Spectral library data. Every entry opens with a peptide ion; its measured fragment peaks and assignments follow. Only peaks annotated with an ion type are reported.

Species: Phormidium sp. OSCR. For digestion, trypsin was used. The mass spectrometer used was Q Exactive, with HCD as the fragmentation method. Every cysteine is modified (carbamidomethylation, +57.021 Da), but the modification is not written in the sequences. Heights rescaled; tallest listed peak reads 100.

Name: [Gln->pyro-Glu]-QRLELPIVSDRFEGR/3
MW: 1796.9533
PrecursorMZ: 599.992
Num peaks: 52
157.108 2 y1-H2O
158.092 8 y1-NH3
175.119 21 y1
181.097 3 y3++
183.149 18 int(LP-CO)
211.144 10 int(LP)
215.114 6 y2-NH3
215.137 3 int(LE-CO)
232.140 100 y2
240.145 19 a2
243.134 18 int(LE)
251.113 14 b2-NH3
268.140 59 b2
310.212 4 int(PIV)
312.178 2 b5++
324.168 7 y5-NH3++
332.679 78 y5++
353.228 3 a3
360.705 11 b6++
364.198 28 b3-NH3
381.222 4 b3
390.192 8 y6++
433.218 3 int(RFE)
433.708 6 y7++
482.272 4 a4
483.244 7 y8++
493.240 13 b4-NH3
508.251 17 y4
510.267 40 b4
539.783 7 y9++
579.803 3 y10-NH3++
580.301 3 y10-NH3++ iso1
588.312 59 y10++
593.989 10 parent-H2O+++
595.354 4 a5
623.351 82 b5
644.854 40 y11++
647.325 10 y5-NH3
664.348 4 y5
709.373 18 y12++
762.348 4 y6-NH3
765.917 44 y13++
783.918 46 b13++
805.494 13 a7
812.435 7 b14++
812.930 8 b14++ iso1
833.486 36 b7
849.383 38 y7-NH3
932.557 8 b8
948.453 26 y8-NH3
1061.535 3 y9-NH3
1134.616 24 b10
Match confidence: 99%

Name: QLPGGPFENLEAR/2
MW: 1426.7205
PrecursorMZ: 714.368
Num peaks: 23
101.071 10 a1
120.081 25 imm F
127.086 7 int(PG-CO)
155.081 16 int(PG)
158.092 7 y1-NH3
175.119 25 y1
212.103 17 int(PGG)
214.155 69 a2
224.139 24 b2-H2O
242.149 25 b2
246.156 21 y2
325.186 7 int(LPGG)
375.199 6 y3
516.761 6 y9++
593.796 100 y11++
602.329 13 y5
705.358 10 parent-H2O++
731.368 13 y6
878.436 7 y7
975.490 19 y8
1032.508 13 y9
1089.533 24 y10
1186.583 91 y11
Match confidence: 99%

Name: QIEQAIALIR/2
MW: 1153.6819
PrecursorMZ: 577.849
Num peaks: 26
84.045 30 imm E-H2O
86.097 100 imm L/I
101.071 23 a1
102.056 19 imm E
175.119 49 y1
185.128 5 int(AI)
199.181 13 int(LI-CO)
214.155 43 a2
224.139 16 b2-H2O
225.123 12 b2-NH3
227.176 4 int(LI)
240.097 12 int(EQ-H2O)
242.149 11 b2
258.108 9 int(EQ)
288.202 10 y2
353.185 7 b3-H2O
354.171 5 b3-NH3
401.285 9 y3
472.324 39 y4
482.224 4 b4-NH3
553.262 13 b5-NH3
568.848 30 parent-H2O++
585.405 23 y5
656.447 32 y6
784.511 20 y7
913.547 36 y8
Match confidence: 99%

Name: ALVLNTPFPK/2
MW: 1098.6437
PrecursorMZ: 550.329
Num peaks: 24
84.081 6 imm K-NH3
86.097 100 imm L/I
120.081 30 imm F
129.102 10 y1-H2O
130.086 4 y1-NH3
147.113 8 y1
157.133 78 a2
185.128 67 b2
185.164 19 int(LV-CO)
213.159 9 int(LV)
217.134 4 int(PF-CO)
226.155 3 y2-H2O
228.134 2 int(LN)
244.165 22 y2
245.127 5 int(PF)
284.196 18 b3
391.234 3 y3
488.286 17 y4
589.334 6 y5
685.367 6 y6-H2O
686.354 4 y6-NH3
703.377 23 y6
816.460 28 y7
915.528 19 y8
Match confidence: 99%

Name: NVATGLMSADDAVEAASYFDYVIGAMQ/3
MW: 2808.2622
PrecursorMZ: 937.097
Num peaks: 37
214.117 42 b2
223.106 8 int(SY-CO)
229.117 11 int(VE)
242.148 13 int(IGA)
251.101 12 int(SY)
260.105 10 y2-H2O
261.088 9 y2-NH3
278.115 100 y2
285.154 27 b3
300.153 7 int(AVE)
349.151 8 y3
373.188 11 int(IGAM)
378.163 11 int(DYV)
386.201 16 b4
406.172 25 y4
425.211 8 b5-H2O
426.160 24 int(YFD)
513.193 13 int(SYFD)
519.257 42 y5
525.230 11 int(FDYV)
528.310 8 a6
538.298 7 b6-H2O
539.283 11 b6-NH3
556.306 33 b6
618.326 7 y6
669.338 7 b7-H2O
687.346 24 b7
774.381 9 b8
1075.465 13 b11
1128.489 16 b12-H2O
1146.501 38 b12
1227.561 10 b13-H2O
1245.571 19 b13
1374.612 9 b14
1445.646 6 b15
1516.685 8 b16
1585.706 12 b17-H2O
Match confidence: 99%

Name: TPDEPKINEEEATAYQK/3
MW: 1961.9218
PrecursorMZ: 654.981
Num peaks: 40
136.076 81 imm Y
147.113 38 y1
171.113 93 a2
181.097 21 b2-H2O
199.108 64 b2
213.087 85 int(PD)
216.097 10 int(NE-CO)
226.154 91 int(PK)
244.093 13 int(NE)
245.076 12 int(DE)
257.160 39 y2-H2O
258.144 42 y2-NH3
275.171 44 y2
292.128 40 int(YQ)
296.124 33 b3-H2O
314.134 60 b3
339.237 11 int(PKI)
342.129 56 int(PDE)
415.179 11 a4
438.233 65 y3
443.174 63 b4
509.272 71 y4
577.270 12 b10++
610.320 70 y5
621.296 17 y16+++
668.316 13 b6
677.308 12 b12++
681.355 100 y6
712.366 17 y12++
718.828 19 b13-H2O++
760.879 68 y13++
792.375 14 y7-H2O
810.399 90 y7
874.416 12 y15-NH3++
882.913 46 y15++
921.416 11 y8-H2O
931.431 13 y16++
939.442 43 y8
1068.487 41 y9
1182.526 40 y10
Match confidence: 99%